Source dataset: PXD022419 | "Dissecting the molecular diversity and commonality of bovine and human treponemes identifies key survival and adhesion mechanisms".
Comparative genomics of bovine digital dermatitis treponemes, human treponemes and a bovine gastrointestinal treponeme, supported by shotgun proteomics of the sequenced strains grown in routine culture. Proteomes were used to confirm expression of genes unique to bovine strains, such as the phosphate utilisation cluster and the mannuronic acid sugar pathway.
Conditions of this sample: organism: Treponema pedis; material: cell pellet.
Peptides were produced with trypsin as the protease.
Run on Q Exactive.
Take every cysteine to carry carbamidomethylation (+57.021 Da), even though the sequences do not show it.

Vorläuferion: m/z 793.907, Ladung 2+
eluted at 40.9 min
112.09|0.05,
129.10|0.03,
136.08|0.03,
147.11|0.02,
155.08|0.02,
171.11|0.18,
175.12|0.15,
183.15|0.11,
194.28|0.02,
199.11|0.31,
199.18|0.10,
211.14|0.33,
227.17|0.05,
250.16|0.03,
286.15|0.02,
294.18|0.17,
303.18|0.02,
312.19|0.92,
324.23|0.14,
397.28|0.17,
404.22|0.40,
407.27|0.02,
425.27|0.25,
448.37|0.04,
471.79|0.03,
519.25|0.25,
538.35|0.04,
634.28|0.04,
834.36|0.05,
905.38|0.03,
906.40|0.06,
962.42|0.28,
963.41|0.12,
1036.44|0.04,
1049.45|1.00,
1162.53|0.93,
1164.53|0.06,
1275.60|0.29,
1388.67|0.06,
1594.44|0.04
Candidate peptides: {"TPLIISGAAEDDTQR": 0.99}
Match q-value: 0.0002
Residues whose order the peaks leave open: T1-P2, G7-A8, A9-E10
Fragment ions: Imm-R-17 at 112.09 | a(2) at 171.11 | y(1) at 175.12 | int. PL-28 at 183.15 | b(2) at 199.11 | int. LI-28 at 199.18 | int. PL at 211.14 | int. LI at 227.17 | y(2)-17 at 286.15 | b(3)-18 at 294.18 | y(2) at 303.18 | b(3) at 312.19 | int. PLI at 324.23 | a(4) at 397.28 | y(3) at 404.22 | b(4)-18 at 407.27 | b(4) at 425.27 | y(4) at 519.25 | b(5) at 538.35 | y(5) at 634.28 | y(7) at 834.36 | y(9) at 962.42 | y(10) at 1049.45 | y(11) at 1162.53